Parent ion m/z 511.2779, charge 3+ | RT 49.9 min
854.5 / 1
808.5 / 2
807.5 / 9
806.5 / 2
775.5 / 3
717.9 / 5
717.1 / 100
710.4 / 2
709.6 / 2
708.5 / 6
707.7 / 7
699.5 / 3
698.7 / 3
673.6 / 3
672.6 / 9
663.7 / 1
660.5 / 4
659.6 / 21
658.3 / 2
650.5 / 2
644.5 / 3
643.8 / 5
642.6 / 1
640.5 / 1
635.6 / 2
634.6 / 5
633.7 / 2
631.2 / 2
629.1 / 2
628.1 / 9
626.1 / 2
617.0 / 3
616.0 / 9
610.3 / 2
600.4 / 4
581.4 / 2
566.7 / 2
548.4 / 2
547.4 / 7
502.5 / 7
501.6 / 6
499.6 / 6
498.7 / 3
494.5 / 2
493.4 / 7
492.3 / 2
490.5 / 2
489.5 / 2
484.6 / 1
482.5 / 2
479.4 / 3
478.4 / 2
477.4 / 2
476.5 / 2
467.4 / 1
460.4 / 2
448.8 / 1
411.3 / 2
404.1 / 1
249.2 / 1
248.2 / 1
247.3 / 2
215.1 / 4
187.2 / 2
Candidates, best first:
1) VN[Deamidated]GEKVEDLSTIVK, 0.95
Mods: deamidation on N2
Formula: C66H114N16O25
Bonds covered: 6 of 13
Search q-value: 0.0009
Source protein: Tyrosine--tRNA ligase (tyrS, Q18C40)
Residues: 369-382
Taxon: Clostridioides difficile
Measured neutral mass: 1530.812 Da
Stretches of unproven order: G3-K5, D8-L9, S10-K14
Peaks accounted for:
  187.2 a2
  215.1 b2
  502.5 y9^2
  547.4 y5
  548.4 y5 iso1
  628.1 b6
  629.1 b6 iso1
  659.6 y12^2
  717.1 y13^2
  775.5 y7

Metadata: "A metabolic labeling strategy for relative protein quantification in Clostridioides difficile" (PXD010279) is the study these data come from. Sample from Clostridioides difficile 630. Enzymatic digestion was performed using trypsin. Run on LTQ Orbitrap Velos, fragmented with CID. Fragment tolerance: 0.5 m/z.